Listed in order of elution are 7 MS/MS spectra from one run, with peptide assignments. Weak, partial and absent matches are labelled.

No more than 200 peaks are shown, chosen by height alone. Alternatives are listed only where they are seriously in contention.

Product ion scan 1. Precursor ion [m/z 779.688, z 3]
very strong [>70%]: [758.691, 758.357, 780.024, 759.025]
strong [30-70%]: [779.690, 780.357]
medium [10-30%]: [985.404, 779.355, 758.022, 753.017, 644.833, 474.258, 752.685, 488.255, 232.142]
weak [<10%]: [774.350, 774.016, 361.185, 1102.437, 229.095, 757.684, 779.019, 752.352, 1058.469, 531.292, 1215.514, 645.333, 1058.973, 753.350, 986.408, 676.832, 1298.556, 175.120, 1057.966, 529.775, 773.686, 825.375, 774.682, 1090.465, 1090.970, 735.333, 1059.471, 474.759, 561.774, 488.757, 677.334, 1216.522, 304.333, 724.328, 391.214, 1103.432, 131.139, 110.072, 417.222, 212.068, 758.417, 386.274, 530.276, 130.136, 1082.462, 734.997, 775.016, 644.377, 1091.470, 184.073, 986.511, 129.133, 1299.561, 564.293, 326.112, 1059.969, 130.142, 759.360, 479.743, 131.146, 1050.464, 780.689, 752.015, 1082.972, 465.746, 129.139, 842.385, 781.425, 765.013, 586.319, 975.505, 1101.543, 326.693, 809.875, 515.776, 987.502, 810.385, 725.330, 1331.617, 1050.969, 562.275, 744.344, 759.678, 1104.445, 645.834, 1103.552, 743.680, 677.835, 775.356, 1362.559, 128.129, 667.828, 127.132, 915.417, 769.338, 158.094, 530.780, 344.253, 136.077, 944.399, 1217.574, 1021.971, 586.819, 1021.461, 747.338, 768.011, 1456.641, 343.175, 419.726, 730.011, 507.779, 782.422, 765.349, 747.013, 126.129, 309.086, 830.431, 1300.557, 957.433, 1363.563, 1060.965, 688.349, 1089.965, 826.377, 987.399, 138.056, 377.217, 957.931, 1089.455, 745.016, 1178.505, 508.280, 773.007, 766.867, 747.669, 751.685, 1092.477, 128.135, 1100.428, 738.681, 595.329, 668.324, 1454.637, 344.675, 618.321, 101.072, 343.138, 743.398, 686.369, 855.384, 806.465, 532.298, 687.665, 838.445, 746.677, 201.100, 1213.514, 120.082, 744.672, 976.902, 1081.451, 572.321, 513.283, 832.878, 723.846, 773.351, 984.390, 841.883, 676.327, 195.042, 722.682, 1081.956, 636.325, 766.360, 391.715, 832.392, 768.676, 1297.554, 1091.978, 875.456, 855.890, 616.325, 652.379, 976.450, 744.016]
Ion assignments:
175.120 y1
232.142 y2
417.222 y4
564.293 y5
724.328 y6
825.375 y7
985.404 y8
1100.428 y9
1213.514 y10
386.274 b1
652.379 b3
326.693 b3^2+
781.425 b4
391.214 b4^2+
838.445 b5
419.726 b5^2+
975.505 b6
488.255 b6^2+
561.774 b7^2+
618.321 b8^2+
158.094 y1-NH3
343.175 y3-NH3
479.743 b6-NH3^2+
757.684 precursor-CH4SO^3+
773.351 precursor-NH3^3+
779.019 precursor^3+
101.072 Imm-Q
110.072 Imm-H
120.082 Imm-F
126.129 tag reporter
127.132 tag reporter
128.129 tag reporter
128.135 tag reporter
129.133 tag reporter
129.139 tag reporter
130.136 tag reporter
130.142 tag reporter
131.139 tag reporter
131.146 tag reporter
391.715 b4^2+ iso1
488.757 b6^2+ iso1
562.275 b7^2+ iso1
725.330 y6 iso1
758.022 precursor-CH4SO^3+ iso1
758.357 precursor-CH4SO^3+ iso2
758.691 precursor-CH4SO^3+ iso3
773.686 precursor-NH3^3+ iso1
774.016 precursor-NH3^3+ iso2
774.350 precursor-NH3^3+ iso3
779.355 precursor^3+ iso1
779.690 precursor^3+ iso2
780.024 precursor^3+ iso3
782.422 b4 iso1
826.377 y7 iso1
986.408 y8 iso1
Possible sequences: {"[TMT6plex]-RHEEGHM[Oxidation]LN[Deamidated]C[Carbamidomethyl]TC[Carbamidomethyl]FGQGR via the M+2 peak": "moderate", "[TMT6plex]-RHEEGHM[Oxidation]LNC[Carbamidomethyl]TC[Carbamidomethyl]FGQGR via the M+3 peak": "very low"}
The 1 Da shift has two readings: isotope or deamidation.
Protein: Fibronectin (FN1, P02751) | Taxon: Homo sapiens

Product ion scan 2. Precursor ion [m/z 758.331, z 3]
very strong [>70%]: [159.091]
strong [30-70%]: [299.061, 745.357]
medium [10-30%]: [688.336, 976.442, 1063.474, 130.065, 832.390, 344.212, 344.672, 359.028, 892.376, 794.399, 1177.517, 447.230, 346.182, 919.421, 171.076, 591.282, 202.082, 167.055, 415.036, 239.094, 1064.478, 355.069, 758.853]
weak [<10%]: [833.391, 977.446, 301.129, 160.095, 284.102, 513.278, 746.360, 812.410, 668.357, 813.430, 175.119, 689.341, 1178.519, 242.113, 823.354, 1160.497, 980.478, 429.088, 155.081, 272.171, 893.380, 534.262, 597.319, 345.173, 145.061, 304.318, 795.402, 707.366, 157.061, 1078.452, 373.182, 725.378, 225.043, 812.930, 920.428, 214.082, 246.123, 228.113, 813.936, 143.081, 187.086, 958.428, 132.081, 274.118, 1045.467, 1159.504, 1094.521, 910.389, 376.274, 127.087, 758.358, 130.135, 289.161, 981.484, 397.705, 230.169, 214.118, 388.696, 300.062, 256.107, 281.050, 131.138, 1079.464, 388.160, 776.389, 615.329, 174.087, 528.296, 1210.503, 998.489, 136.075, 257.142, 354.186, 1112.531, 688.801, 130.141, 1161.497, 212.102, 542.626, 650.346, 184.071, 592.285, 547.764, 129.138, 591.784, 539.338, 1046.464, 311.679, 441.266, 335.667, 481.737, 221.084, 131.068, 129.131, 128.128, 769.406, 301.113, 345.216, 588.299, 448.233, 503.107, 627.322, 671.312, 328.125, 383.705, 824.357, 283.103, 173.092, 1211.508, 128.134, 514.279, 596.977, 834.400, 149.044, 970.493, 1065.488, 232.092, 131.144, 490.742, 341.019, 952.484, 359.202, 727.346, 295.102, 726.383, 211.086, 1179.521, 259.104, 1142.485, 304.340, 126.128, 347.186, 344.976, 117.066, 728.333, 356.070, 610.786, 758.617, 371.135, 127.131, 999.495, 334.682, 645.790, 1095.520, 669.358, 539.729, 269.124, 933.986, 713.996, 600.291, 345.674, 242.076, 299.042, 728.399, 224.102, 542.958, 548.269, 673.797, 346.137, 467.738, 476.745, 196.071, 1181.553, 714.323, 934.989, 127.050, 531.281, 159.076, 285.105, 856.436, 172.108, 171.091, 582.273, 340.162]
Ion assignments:
175.119 y1
289.161 y2
346.182 y3
447.230 y4
534.262 y5
591.282 y6
688.336 y7
344.672 y7^2+
745.357 y8
373.182 y8^2+
832.390 y9
919.421 y10
976.442 y11
1063.474 y12
1177.517 y13
344.212 b1
441.266 b2
528.296 b3
823.354 b6
910.389 b7
1210.503 b9
671.312 y7-NH3
335.667 y7-H2O^2+
727.346 y8-H2O
728.333 y8-NH3
958.428 y11-H2O
1045.467 y12-H2O
1159.504 y13-H2O
1160.497 y13-NH3
597.319 b4-H3PO4
668.357 b5-H3PO4
725.378 b6-H3PO4
812.410 b7-H3PO4
892.376 b7-H2O
998.489 b8-H3PO4
1078.452 b8-H2O
1112.531 b9-H3PO4
117.066 internal GS-CO
127.050 internal GS-H2O
127.087 internal GP-CO
145.061 internal GS
155.081 internal GP
159.076 internal TG
174.087 internal NS-CO
184.071 internal NS-H2O
202.082 internal NS
212.102 internal GPG
214.082 internal SGS-H2O
224.102 internal SGP-H2O
232.092 internal SGS
242.113 internal SGP
246.123 internal SW-CO
256.107 internal SW-H2O
259.104 internal NSG
274.118 internal SW
301.129 internal WN
346.137 internal NSGS
388.160 internal SWN
159.091 Imm-W
230.169 intact tag
126.128 tag reporter
127.131 tag reporter
128.128 tag reporter
128.134 tag reporter
129.131 tag reporter
129.138 tag reporter
130.135 tag reporter
130.141 tag reporter
131.138 tag reporter
131.144 tag reporter
160.095 Imm-W iso1
345.173 y7^2+ iso1
345.674 y7^2+ iso2
347.186 y3 iso1
448.233 y4 iso1
592.285 y6 iso1
669.358 b5-H3PO4 iso1
689.341 y7 iso1
726.383 b6-H3PO4 iso1
746.360 y8 iso1
824.357 b6 iso1
833.391 y9 iso1
834.400 y9 iso2
893.380 b7-H2O iso1
920.428 y10 iso1
977.446 y11 iso1
999.495 b8-H3PO4 iso1
1046.464 y12-H2O iso1
1064.478 y12 iso1
1065.488 y12 iso2
1079.464 b8-H2O iso1
1161.497 y13-NH3 iso1
1178.519 y13 iso1
1179.521 y13 iso2
1211.508 b9 iso1
Possible sequences: {"[TMT6plex]-NPSS[Phospho]AGSWNSGSSGPGSTGNR": "high"}
Protein: Fibrinogen alpha chain (FGA, P02671) | Taxon: Homo sapiens

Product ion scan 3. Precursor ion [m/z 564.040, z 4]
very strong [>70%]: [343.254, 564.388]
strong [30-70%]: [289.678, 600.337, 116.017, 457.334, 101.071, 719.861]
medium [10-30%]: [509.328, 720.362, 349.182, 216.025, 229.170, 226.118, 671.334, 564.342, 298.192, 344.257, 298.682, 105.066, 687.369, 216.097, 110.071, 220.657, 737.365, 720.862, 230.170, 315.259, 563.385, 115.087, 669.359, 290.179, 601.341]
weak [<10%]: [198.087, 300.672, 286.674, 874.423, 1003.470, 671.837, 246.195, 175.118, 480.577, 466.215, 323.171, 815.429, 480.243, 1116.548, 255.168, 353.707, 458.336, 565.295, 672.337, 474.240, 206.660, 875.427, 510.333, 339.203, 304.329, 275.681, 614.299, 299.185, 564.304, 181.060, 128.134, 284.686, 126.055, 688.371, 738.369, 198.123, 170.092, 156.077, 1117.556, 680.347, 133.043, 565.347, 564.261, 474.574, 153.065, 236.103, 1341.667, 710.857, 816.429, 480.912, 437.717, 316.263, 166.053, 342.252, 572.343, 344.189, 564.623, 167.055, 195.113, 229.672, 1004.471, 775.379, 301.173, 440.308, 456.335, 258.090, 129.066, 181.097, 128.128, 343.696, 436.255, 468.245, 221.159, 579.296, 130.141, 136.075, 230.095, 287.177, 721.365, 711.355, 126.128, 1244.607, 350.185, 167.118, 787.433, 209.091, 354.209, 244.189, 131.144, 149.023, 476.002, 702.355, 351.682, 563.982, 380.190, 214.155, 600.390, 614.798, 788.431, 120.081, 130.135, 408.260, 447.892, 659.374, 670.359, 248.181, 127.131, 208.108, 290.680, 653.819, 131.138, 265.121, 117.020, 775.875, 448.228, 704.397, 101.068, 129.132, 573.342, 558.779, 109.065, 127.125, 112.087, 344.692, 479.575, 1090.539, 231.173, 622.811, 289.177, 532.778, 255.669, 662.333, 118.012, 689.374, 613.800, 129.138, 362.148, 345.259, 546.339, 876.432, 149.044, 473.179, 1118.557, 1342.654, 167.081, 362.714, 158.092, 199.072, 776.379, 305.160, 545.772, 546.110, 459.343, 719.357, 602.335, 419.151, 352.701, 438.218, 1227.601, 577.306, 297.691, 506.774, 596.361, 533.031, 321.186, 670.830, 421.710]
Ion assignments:
175.118 y1
349.182 y3
479.575 y13^3+
343.254 b1
440.308 b2
600.337 b3
687.369 b4
815.429 b5
158.092 y1-NH3
669.359 b4-H2O
315.259 a1
572.343 a3
659.374 a4
787.433 a5
323.171 internal QPP
339.203 internal PQI
380.190 internal IEH
436.255 internal PPQI
468.245 internal PQIE
473.179 internal PC[Carbamidomethyl]SQ
565.295 internal PPQIE
702.355 internal PPQIEH
101.071 Imm-Q
110.071 Imm-H
112.087 Imm-R-NH3
133.043 Imm-C(cam)
230.170 intact tag
126.128 tag reporter
127.125 tag reporter
127.131 tag reporter
128.128 tag reporter
128.134 tag reporter
129.132 tag reporter
129.138 tag reporter
130.135 tag reporter
130.141 tag reporter
131.138 tag reporter
131.144 tag reporter
231.173 intact tag iso1
316.263 a1 iso1
344.257 b1 iso1
345.259 b1 iso2
350.185 y3 iso1
573.342 a3 iso1
601.341 b3 iso1
670.359 b4-H2O iso1
688.371 b4 iso1
689.374 b4 iso2
788.431 a5 iso1
816.429 b5 iso1
Possible sequences: {"[TMT6plex]-IPC[Carbamidomethyl]SQPPQIEHGTIN[Deamidated]SSR via the M+2 peak": "low", "[TMT6plex]-IPC[Carbamidomethyl]SQPPQIEHGTINSSR via the M+3 peak": "very low"}
The 1 Da shift has two readings: isotope or deamidation.

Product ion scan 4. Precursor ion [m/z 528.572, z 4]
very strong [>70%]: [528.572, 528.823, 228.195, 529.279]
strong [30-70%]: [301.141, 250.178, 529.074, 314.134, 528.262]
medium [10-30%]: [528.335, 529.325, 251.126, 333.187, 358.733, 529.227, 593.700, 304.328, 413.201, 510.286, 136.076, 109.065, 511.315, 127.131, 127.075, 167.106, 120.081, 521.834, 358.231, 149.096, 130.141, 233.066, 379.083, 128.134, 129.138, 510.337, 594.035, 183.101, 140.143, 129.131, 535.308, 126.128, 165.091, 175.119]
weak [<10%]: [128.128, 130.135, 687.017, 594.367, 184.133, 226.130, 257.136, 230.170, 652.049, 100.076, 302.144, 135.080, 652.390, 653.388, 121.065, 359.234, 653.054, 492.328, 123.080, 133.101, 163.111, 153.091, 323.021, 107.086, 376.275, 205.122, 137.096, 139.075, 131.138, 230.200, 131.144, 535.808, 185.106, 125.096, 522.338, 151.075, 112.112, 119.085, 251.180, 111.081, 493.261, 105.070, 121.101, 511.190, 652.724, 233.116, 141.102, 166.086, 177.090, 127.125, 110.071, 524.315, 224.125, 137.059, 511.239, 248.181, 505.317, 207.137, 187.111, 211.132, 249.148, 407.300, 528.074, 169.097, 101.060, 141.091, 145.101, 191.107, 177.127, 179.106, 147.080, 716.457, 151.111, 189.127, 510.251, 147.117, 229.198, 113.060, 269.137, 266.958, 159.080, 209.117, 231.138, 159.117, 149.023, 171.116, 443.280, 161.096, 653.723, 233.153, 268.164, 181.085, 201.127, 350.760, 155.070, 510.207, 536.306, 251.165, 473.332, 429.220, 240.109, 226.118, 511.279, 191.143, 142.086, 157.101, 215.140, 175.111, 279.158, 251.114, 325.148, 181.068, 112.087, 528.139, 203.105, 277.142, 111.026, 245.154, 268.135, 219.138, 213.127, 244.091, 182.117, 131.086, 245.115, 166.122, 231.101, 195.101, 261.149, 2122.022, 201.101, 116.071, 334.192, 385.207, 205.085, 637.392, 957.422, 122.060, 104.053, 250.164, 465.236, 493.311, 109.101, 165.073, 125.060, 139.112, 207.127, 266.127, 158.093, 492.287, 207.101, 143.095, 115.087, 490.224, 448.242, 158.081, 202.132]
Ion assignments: none made
Possible sequences: not identified

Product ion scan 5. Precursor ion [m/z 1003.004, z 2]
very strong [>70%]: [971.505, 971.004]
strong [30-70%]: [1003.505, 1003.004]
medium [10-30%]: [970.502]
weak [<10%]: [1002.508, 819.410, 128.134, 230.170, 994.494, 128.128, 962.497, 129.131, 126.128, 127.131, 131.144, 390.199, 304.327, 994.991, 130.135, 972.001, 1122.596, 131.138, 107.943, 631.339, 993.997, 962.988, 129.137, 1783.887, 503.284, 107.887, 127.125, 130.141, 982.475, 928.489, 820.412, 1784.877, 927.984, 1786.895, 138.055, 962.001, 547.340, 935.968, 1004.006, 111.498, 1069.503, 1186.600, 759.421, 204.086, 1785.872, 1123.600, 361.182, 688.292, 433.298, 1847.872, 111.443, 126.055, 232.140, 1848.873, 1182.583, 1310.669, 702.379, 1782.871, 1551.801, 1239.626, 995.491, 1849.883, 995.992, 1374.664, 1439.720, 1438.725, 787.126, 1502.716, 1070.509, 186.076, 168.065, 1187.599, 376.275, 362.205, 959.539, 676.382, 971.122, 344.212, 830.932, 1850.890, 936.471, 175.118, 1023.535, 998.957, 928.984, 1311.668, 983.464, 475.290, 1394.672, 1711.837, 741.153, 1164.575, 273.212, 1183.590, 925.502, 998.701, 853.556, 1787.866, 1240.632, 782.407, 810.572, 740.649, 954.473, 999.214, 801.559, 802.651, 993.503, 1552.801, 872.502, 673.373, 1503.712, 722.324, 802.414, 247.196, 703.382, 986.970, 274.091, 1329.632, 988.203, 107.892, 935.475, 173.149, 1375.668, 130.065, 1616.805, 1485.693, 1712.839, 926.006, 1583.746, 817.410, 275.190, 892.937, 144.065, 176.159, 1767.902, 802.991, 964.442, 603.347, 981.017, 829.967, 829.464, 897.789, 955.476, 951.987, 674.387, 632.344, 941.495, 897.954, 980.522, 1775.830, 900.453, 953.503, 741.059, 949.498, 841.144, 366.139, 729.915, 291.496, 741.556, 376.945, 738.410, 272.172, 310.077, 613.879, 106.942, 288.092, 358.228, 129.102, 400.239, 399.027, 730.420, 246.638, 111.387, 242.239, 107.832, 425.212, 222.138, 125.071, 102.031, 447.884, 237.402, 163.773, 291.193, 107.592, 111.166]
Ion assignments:
376.275 y1
433.298 y2
547.340 y3
676.382 y4
1023.535 y7
1186.600 y8
390.199 b1
503.284 b2
631.339 b3
702.379 b4
759.421 y5-CH4SO
872.502 y6-CH4SO
959.539 y7-CH4SO
1122.596 y8-CH4SO
362.205 a1
475.290 a2
603.347 a3
674.387 a4
230.170 intact tag
126.128 tag reporter
127.125 tag reporter
127.131 tag reporter
128.128 tag reporter
128.134 tag reporter
129.131 tag reporter
129.137 tag reporter
130.135 tag reporter
130.141 tag reporter
131.138 tag reporter
131.144 tag reporter
632.344 b3 iso1
703.382 b4 iso1
1123.600 y8-CH4SO iso1
1187.599 y8 iso1
Possible sequences: {"[TMT6plex]-C[Carbamidomethyl]IQANYSLM[Oxidation]ENGK[TMT6plex] via the M+3 peak": "low", "[TMT6plex]-C[Carbamidomethyl]IQAN[Deamidated]YSLM[Oxidation]ENGK[TMT6plex] via the M+2 peak": "low"}
The 1 Da shift has two readings: isotope or deamidation.
Protein: Apolipoprotein D (APOD, P05090) | Taxon: Homo sapiens

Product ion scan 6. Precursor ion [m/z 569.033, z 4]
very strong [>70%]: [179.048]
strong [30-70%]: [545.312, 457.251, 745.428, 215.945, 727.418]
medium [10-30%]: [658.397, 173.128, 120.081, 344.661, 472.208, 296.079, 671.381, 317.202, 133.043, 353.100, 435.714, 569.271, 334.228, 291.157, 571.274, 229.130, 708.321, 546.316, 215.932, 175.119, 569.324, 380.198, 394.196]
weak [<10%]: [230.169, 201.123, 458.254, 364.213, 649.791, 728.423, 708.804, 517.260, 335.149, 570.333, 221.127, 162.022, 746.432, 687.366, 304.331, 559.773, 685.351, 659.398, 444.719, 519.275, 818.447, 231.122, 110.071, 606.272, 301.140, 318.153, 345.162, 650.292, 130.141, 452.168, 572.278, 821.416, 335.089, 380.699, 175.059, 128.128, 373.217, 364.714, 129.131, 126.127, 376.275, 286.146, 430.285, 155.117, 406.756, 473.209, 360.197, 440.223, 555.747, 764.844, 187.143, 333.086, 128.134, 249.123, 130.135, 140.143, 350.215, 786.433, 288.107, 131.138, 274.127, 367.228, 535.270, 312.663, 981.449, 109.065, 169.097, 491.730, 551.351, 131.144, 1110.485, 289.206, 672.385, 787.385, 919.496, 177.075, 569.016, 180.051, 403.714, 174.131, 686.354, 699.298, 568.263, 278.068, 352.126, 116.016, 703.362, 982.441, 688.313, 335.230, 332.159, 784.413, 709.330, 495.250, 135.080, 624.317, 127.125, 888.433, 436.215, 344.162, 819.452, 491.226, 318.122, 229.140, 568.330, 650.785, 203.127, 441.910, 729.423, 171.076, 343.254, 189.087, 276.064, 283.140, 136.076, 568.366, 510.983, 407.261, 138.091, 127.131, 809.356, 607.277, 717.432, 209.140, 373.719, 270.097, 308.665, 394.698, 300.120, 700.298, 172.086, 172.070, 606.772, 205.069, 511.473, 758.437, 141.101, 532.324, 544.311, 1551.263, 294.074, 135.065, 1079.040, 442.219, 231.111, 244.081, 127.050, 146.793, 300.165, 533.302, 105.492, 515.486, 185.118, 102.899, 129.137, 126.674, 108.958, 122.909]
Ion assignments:
175.119 y1
335.149 y2
472.208 y3
571.274 y4
286.146 y4^2+
821.416 y6
981.449 y7
491.226 y7^2+
1110.485 y8
555.747 y8^2+
606.272 y9^2+
649.791 y10^2+
343.254 b1
430.285 b2
545.312 b3
658.397 b4
745.428 b5
318.122 y2-NH3
727.418 b5-H2O
717.432 a5
350.215 internal LHV
110.071 Imm-H
133.043 Imm-C(cam)
230.169 intact tag
126.127 tag reporter
127.125 tag reporter
127.131 tag reporter
128.128 tag reporter
128.134 tag reporter
129.131 tag reporter
129.137 tag reporter
130.135 tag reporter
130.141 tag reporter
131.138 tag reporter
131.144 tag reporter
473.209 y3 iso1
491.730 y7^2+ iso1
546.316 b3 iso1
572.278 y4 iso1
606.772 y9^2+ iso1
607.277 y9^2+ iso2
650.292 y10^2+ iso1
659.398 b4 iso1
728.423 b5-H2O iso1
729.423 b5-H2O iso2
746.432 b5 iso1
Possible sequences: {"[TMT6plex]-LSDLSINSTEC[Carbamidomethyl]LHVHC[Carbamidomethyl]R via the M+3 peak": "low", "[TMT6plex]-LSDLSIN[Deamidated]STEC[Carbamidomethyl]LHVHC[Carbamidomethyl]R via the M+2 peak": "low"}
The 1 Da shift has two readings: isotope or deamidation.
Protein: Complement factor I (CFI, P05156) | Taxon: Homo sapiens

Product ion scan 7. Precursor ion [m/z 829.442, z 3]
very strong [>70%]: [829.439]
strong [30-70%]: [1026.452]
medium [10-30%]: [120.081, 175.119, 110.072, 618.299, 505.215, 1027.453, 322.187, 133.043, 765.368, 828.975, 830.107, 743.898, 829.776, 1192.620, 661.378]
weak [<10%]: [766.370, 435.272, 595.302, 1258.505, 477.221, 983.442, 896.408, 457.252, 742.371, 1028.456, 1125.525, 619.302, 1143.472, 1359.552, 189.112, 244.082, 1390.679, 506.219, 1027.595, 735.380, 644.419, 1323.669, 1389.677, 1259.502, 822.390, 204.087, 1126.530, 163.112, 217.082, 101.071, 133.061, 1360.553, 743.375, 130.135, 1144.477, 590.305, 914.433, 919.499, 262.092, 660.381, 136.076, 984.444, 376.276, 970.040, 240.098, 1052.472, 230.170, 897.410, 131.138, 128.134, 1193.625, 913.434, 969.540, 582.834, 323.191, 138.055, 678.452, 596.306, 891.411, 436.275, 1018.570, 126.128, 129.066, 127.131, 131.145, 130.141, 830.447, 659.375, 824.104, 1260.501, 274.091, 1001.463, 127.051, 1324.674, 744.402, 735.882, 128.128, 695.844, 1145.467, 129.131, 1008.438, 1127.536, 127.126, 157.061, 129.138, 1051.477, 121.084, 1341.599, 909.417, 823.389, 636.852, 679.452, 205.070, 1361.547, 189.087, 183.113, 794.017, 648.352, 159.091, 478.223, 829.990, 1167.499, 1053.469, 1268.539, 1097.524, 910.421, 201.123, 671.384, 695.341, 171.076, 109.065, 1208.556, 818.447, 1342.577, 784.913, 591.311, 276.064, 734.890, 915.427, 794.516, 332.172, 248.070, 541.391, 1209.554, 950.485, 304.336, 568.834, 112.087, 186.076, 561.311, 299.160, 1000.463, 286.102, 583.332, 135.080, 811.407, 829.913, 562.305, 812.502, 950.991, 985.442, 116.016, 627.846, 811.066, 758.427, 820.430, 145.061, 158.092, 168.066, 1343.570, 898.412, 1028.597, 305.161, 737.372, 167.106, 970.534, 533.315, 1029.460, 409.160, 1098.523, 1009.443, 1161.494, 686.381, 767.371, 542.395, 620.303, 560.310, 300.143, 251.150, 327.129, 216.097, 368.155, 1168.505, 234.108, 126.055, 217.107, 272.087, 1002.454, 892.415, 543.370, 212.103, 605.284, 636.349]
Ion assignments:
175.119 y1
457.252 y4
671.384 y6
818.447 y7
919.499 y8
1018.570 y9
543.370 b3
644.419 b4
812.502 b6
1027.595 b8
582.834 b9^2+
648.352 b10^2+
158.092 y1-NH3
110.072 Imm-H
112.087 Imm-R-NH3
120.081 Imm-F
230.170 intact tag
126.128 tag reporter
127.126 tag reporter
127.131 tag reporter
128.128 tag reporter
128.134 tag reporter
129.131 tag reporter
129.138 tag reporter
130.135 tag reporter
130.141 tag reporter
131.138 tag reporter
131.145 tag reporter
121.084 Imm-F iso1
583.332 b9^2+ iso1
1028.597 b8 iso1
Possible sequences: {"[TMT6plex]-TVLTPATNHMGNVTFTIPANR via the M+2 peak": "low", "[TMT6plex]-TVLTPATNHMGN[Deamidated]VTFTIPANR via the M+1 peak": "low"}
The 1 Da shift has two readings: isotope or deamidation.
Protein: Complement C3 (C3, P01024) | Taxon: Homo sapiens

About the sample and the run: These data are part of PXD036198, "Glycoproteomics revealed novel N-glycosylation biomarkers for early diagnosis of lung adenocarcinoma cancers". The sample was taken from Homo sapiens. Plasma digested with trypsin, TMT 10plex labelled, high-pH fractionated, HILIC N-glycopeptide enrichment, PNGase F deglycosylation, C18 desalting; nanoLC-MS/MS on Q Exactive HF-X, data-dependent HCD top 20. Recorded for this sample: material: blood plasma; extract: HILIC-enriched N-glycopeptides, deglycosylated with PNGase F; mixed groups: stage I lung adenocarcinoma and healthy controls. The enzyme used for digestion was trypsin. The spectra were recorded with HCD fragmentation.